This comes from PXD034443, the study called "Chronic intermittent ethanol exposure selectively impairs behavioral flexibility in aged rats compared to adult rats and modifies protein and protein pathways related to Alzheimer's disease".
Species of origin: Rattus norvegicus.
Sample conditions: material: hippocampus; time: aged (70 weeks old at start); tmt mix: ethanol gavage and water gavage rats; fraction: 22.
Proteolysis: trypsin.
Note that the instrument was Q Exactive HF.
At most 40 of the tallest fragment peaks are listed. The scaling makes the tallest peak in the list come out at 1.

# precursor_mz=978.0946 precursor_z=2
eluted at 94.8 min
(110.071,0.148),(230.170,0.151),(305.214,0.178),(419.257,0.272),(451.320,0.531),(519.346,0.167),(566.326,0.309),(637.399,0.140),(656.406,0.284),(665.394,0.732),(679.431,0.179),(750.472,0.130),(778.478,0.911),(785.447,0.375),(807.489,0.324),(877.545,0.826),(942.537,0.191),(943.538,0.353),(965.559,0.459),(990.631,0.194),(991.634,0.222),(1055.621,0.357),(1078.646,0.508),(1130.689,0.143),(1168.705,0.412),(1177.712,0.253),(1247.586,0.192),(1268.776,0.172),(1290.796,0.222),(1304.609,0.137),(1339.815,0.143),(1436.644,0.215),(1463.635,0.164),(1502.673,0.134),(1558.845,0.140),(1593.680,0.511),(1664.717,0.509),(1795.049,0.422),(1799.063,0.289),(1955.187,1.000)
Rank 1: [+304.2071]-NFVLVLSAGALDK[+304.2071]
Estimated confidence: 99%
PTMs: a TMTpro tag on the N-terminus and a TMTpro tag on K13
Elemental formula: C78[13C]14H153N17[15N]4O24
Monoisotopic mass: 1954.1748 Da
Error: -0.1 ppm
Explained intensity: 58%
Bond coverage: 10 of 12
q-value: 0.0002
Protein match: NAD(+) hydrolase SARM1 (Sarm1, D3ZUM2)
Location: 616-628
Taxon: Rattus norvegicus
Observed mass: 1954.175 Da
Fragment ions: y1 451.32 | y3 679.43 | y4 750.47 | y5 807.49 | y7 965.56 | y8 1078.65 | y9 1177.71 | y10 1290.80 | b1 419.26 | b2 566.33 | b3 665.39 | b4 778.48 | b5 877.55 | b6 990.63 | b8-H2O 1130.69 | a3 637.40 | prec 1955.19 | whole tag 305.21 | b6 isotope 991.63